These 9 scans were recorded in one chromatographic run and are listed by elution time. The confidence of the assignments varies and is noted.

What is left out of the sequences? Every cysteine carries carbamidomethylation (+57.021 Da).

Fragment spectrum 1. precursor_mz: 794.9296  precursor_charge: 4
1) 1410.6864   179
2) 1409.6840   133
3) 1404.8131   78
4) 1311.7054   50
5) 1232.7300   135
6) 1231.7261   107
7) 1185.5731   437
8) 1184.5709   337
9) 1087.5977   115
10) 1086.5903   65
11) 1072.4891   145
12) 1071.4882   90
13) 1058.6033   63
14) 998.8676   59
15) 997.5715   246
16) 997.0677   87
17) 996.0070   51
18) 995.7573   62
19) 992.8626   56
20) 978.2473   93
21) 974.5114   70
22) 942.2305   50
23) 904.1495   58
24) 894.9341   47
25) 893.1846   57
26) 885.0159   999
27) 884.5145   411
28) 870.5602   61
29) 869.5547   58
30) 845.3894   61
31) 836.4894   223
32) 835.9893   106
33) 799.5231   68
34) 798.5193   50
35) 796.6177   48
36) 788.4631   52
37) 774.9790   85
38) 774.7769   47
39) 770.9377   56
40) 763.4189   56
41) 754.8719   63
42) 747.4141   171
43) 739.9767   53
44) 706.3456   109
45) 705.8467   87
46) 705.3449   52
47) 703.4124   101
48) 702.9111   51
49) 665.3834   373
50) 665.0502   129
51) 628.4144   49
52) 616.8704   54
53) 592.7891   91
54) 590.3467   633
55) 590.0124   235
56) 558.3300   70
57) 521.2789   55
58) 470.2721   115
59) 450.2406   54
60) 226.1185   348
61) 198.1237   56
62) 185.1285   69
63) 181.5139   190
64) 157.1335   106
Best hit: unknown

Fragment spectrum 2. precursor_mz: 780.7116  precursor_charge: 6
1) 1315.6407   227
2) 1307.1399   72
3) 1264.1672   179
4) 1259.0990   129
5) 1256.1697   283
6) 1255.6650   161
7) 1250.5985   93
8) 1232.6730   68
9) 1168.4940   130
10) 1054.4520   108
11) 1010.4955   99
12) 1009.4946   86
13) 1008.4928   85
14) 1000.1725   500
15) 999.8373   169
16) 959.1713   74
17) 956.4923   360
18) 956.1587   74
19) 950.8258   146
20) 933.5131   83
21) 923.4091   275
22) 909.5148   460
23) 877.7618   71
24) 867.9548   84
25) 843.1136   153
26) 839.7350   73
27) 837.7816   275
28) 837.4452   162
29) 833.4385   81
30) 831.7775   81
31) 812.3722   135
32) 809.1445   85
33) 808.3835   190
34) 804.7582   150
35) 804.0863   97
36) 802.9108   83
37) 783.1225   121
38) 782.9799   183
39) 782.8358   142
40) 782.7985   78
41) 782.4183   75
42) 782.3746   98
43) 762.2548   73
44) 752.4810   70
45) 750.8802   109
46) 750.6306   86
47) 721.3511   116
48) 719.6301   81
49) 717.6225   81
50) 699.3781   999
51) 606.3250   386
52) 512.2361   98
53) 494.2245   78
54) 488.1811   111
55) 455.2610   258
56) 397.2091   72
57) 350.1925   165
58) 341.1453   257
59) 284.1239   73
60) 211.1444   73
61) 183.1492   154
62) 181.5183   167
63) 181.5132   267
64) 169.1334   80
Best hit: no reliable match

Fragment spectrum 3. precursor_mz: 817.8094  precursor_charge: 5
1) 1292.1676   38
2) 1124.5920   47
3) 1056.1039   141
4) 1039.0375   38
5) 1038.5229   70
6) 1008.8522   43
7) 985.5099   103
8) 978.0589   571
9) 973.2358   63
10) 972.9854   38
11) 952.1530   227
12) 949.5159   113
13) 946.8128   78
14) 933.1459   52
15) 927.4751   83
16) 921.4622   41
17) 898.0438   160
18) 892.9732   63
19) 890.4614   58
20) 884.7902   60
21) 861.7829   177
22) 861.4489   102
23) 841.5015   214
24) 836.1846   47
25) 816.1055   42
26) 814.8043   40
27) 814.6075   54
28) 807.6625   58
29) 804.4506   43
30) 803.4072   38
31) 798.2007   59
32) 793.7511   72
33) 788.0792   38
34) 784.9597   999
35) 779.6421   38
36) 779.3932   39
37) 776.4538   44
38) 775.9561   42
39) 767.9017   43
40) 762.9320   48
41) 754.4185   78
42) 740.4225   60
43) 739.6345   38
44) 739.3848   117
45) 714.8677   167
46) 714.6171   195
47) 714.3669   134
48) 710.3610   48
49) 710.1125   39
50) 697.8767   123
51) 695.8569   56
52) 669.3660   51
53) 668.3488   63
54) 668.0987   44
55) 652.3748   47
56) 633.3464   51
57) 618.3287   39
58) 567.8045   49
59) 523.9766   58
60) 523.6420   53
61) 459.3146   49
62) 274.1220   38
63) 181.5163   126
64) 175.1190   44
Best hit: unknown

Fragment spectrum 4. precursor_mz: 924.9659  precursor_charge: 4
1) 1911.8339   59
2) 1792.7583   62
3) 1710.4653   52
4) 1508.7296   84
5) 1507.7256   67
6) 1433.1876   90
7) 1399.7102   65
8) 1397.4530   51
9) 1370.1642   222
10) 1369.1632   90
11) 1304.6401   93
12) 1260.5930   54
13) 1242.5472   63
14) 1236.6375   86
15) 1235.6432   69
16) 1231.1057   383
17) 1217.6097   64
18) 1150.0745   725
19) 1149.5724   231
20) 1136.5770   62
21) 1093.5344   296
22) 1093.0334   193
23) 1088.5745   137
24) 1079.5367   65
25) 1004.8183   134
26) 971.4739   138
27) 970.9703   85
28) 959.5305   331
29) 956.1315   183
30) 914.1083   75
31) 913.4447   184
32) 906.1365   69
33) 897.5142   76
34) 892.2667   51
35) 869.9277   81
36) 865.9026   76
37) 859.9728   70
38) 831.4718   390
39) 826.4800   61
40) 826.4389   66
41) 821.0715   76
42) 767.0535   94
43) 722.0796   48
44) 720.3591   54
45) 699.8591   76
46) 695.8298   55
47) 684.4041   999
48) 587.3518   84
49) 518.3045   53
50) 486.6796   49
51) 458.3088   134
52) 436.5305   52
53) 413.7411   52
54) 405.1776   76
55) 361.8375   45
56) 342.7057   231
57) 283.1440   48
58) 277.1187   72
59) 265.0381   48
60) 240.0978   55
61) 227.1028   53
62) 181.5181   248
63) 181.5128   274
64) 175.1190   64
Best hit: KVSDKTEFGSEEAANHPLPFIYFEQFPEAVLR at M+1
Reliability: fairly confident
Could also be: none found
Intensity explained: 65% | Cleavages seen: 13 of 31
Peak identities:
mz,ion
175.1190,y(1)
227.1028,PE internal
277.1187,EF internal
342.7057,y(6)++
405.1776,FEQ internal
458.3088,y(4)
587.3518,y(5)
684.4041,y(6)
695.8298,b(13)-H2O++
699.8591,y(11)++
821.0715,b(22)+++
831.4718,y(7)
865.9026,b(16)++
959.5305,y(8)
970.9703,b(18)++
971.4739,b(18)++ 13C
1004.8183,b(26)+++
1079.5367,b(10)
1088.5745,y(9)
1093.0334,b(20)++
1093.5344,b(20)++ 13C
1149.5724,b(21)++
1150.0745,b(21)++ 13C
1231.1057,b(22)++
1235.6432,y(10)
1236.6375,y(10) 13C
1304.6401,b(23)++
1369.1632,b(24)++
1433.1876,b(25)++

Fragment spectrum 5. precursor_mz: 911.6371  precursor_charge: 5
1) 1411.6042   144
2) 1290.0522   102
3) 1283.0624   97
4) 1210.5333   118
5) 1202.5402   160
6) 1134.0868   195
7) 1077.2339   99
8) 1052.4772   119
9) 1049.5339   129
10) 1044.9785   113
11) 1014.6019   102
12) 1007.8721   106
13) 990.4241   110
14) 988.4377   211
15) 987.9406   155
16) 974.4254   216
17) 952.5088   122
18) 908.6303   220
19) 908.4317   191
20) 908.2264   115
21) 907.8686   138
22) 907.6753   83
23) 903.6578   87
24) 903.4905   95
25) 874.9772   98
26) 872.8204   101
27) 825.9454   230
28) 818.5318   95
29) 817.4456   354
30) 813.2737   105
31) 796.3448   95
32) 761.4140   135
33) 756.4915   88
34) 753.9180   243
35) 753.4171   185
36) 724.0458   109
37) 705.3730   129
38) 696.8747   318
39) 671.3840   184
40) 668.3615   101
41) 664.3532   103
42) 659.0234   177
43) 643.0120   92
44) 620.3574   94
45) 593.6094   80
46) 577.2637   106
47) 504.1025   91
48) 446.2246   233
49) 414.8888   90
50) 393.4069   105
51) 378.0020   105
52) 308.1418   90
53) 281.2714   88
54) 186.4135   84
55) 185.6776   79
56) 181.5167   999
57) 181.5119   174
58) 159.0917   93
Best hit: not identified

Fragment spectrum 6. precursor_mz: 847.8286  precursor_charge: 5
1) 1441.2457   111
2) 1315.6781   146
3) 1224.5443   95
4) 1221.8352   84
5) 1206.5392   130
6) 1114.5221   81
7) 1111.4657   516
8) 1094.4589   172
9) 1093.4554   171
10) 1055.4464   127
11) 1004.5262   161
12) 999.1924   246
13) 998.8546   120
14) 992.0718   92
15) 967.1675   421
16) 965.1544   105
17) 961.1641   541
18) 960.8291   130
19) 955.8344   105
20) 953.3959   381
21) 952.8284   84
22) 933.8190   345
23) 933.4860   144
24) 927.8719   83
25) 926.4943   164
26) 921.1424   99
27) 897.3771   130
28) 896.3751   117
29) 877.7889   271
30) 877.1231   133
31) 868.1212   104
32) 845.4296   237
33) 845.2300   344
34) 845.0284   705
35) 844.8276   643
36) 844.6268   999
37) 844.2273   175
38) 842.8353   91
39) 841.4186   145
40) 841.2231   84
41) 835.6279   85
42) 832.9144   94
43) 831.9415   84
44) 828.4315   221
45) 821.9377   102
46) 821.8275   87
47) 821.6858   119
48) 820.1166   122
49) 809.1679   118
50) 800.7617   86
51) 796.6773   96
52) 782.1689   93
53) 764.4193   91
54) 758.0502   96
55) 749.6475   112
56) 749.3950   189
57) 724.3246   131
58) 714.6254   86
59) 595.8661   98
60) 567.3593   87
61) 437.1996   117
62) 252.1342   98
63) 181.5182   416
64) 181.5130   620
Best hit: SPKDVELVQFMGKDNVPFHTVIFPATLLGTGGDWTMMR
Reliability: tentative
Could also be: none found
Peak identities:
mz,ion
437.1996,y(3)
724.3246,y(5)
844.2273,prec-H2O^5
877.1231,b(23)+++
896.3751,y(7)
897.3771,y(7) 13C
953.3959,y(8)
1004.5262,b(27)+++
1093.4554,y(10)-H2O
1094.4589,y(10)-H2O 13C
1111.4657,y(10)
1206.5392,y(11)-H2O
1224.5443,y(11)

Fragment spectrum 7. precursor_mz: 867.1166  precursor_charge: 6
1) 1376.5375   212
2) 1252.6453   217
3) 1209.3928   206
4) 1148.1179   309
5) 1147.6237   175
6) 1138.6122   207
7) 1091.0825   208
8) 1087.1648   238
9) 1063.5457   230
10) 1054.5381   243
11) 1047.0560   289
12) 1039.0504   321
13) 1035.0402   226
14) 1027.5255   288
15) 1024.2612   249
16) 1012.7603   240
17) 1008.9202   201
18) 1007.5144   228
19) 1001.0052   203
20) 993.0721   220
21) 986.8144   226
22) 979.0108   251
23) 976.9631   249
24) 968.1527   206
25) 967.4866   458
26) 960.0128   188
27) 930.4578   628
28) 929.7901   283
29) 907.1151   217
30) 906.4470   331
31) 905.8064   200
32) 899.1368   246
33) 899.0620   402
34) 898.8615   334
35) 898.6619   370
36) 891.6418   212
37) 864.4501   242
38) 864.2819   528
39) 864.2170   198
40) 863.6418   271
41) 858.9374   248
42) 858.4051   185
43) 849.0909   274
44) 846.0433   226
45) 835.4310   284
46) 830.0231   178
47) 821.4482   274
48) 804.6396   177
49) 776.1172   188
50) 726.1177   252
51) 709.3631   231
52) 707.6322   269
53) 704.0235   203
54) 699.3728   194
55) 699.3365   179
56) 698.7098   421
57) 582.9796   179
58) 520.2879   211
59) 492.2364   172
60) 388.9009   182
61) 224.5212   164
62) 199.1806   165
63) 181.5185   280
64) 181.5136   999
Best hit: no confident match

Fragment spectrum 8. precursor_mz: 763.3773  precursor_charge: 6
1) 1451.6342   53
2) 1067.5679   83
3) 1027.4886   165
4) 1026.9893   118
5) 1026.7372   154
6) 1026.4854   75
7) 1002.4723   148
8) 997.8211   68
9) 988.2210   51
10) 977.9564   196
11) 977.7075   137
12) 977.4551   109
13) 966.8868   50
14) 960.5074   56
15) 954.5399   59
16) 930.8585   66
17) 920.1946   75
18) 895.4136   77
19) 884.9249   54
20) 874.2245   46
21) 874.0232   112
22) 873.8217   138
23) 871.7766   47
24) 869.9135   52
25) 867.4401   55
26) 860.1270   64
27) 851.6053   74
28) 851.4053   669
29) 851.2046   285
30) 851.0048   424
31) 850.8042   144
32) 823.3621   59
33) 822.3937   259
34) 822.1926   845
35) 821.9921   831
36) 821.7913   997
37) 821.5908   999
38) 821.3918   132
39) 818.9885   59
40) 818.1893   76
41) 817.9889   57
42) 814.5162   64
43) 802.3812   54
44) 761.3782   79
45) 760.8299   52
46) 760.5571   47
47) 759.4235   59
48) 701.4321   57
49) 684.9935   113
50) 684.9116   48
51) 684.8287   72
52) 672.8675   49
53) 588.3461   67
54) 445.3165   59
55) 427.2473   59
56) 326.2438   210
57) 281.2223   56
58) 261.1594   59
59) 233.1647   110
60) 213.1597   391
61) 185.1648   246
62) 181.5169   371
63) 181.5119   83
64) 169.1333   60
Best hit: VLLFPVDDTEDSQKSWDWMIHNFYKEGDEVHLLNVISR
Reliability: tentative
Could also be: none found
Peak identities:
mz,ion
185.1648,a(2)
213.1597,b(2)
326.2438,b(3)
588.3461,y(5)
701.4321,y(6)
814.5162,y(7)
867.4401,y(21)+++

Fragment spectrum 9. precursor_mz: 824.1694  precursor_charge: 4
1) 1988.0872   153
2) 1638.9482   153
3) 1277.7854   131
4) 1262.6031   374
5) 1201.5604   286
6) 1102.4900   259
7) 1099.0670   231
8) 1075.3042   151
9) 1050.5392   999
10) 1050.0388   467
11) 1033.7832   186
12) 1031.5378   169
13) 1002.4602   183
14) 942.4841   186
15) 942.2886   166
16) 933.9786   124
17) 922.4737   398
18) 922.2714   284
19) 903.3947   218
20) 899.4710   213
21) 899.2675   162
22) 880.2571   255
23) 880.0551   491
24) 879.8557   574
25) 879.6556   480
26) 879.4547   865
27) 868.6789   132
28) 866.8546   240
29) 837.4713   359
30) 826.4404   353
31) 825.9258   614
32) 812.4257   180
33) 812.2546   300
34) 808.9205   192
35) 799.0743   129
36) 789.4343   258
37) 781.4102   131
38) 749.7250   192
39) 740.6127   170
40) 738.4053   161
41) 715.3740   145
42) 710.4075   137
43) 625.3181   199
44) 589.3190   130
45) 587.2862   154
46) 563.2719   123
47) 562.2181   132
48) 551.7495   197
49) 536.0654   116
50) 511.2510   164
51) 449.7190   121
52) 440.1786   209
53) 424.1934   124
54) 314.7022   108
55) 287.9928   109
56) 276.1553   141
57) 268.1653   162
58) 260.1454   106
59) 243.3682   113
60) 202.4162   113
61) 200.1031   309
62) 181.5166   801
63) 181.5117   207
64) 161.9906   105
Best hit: none found

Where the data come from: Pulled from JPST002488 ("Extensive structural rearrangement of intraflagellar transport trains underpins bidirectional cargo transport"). The sample material stems from Chlamydomonas reinhardtii. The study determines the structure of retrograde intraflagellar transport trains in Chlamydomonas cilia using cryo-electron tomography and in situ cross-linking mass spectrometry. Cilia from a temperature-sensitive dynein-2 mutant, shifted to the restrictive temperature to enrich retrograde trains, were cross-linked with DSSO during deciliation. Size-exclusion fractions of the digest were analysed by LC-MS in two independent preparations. Sample conditions: strain: CC-4422 (dhc1b-3, mt+); genotype: dhc1b-3 temperature-sensitive dynein-2 heavy chain mutant; material: cilia; treatment: 34 °C for 10 hours, in situ DSSO cross-linking; medium: Tris-acetate-phosphate (TAP); extract: DSSO cross-linked peptides, size exclusion chromatography fraction; fraction: SEC B2. The digest was prepared with trypsin. Measurements were performed with Orbitrap Eclipse as the instrument.